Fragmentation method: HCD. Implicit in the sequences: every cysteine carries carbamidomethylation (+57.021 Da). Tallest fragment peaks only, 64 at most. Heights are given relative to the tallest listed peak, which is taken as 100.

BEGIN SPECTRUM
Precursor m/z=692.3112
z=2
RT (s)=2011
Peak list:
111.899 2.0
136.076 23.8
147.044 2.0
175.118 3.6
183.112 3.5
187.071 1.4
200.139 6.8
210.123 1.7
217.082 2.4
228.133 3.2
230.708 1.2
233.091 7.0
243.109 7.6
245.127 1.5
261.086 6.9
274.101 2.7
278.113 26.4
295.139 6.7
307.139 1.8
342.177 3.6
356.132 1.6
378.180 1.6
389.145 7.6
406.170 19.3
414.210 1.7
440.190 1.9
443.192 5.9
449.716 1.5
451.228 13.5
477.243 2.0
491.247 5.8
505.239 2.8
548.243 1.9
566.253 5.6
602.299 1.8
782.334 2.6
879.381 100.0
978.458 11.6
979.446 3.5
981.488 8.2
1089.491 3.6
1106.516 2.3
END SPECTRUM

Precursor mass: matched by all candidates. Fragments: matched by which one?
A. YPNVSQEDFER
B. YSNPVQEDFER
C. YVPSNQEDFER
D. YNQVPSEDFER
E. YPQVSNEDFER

D - YNQVPSEDFER.

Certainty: confident
Ion assignments:
136.076  immonium Y
175.118  y1
200.139  QV-CO internal
217.082  SE internal
228.133  QV internal
243.109  NQ internal
261.086  b2-NH3
278.113  b2
342.177  NQV internal
378.180  a3
389.145  b3-NH3
406.170  b3
440.190  y7++
451.228  y3
477.243  a4
505.239  b4
548.243  y4-H2O
566.253  y4
602.299  b5
782.334  y6
879.381  y7
978.458  y8
1089.491  y9-NH3
1106.516  y9